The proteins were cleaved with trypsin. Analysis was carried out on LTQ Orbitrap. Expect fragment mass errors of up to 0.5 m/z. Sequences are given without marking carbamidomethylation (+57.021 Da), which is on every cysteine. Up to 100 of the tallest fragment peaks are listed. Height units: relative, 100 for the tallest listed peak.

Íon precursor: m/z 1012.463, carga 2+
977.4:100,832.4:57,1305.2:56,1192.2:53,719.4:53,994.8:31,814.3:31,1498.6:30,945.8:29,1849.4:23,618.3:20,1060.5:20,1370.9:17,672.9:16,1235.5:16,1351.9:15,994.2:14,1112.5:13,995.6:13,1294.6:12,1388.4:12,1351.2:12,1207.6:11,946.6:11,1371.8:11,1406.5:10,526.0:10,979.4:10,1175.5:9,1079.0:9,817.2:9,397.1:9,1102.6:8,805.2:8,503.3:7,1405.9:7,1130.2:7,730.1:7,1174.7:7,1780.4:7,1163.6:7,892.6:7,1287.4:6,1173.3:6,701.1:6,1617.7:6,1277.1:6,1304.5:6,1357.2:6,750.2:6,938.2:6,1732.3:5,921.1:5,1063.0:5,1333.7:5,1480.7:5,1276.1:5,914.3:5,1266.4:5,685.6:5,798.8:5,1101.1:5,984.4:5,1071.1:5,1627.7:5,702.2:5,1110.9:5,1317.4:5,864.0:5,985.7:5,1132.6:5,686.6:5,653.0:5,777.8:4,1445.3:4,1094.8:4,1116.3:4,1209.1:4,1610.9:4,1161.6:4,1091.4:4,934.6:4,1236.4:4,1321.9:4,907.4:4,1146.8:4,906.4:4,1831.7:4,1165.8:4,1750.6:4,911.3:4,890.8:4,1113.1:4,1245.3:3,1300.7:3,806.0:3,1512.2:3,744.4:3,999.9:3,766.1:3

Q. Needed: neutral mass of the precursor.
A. The value is 2022.911 Da, the product of (m/z − 1.00728) and 2.

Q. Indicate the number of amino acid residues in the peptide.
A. It has 18 residues.

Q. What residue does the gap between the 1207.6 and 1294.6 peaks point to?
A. With a residue mass of 87.0, serine (S) matches the gap of 87.0.

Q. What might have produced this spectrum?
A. [Gln->pyro-Glu]-QEGVEFGSFDILTDNDVR (0.99)

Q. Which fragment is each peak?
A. {"b4": 397.1, "y4": 503.3, "b5": 526.0, "y5": 618.3, "y6": 719.4, "b7": 730.1, "y14++": 814.3, "b8": 817.2, "y7": 832.4, "y15++": 864.0, "y16++": 892.6, "y8": 945.8, "y8 13C": 946.6, "y9": 1060.5, "b11-NH3": 1175.5, "b11": 1192.2, "y10": 1207.6, "y11": 1294.6, "y12-H2O": 1333.7, "y12": 1351.9, "b13-H2O": 1388.4, "b13": 1406.5, "y13-H2O": 1480.7, "y13": 1498.6, "b15-H2O": 1617.7, "y14": 1627.7, "b16": 1750.6, "b17-H2O": 1831.7}

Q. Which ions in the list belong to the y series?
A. y4, y5, y6, y7, y8, y9, y10, y11, y12, y13, y14, y15 and y16.

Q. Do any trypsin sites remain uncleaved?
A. Missed sites: 0.

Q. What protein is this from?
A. Monothiol glutaredoxin-S11 (GRXS11, Q0IWL9), residues 188 to 205; it is shared, with other genes numbering 1.

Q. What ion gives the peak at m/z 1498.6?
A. The peak at m/z 1498.6 belongs to y13, i.e. the last 13 residues (FGSFDILTDNDVR), charge 1+.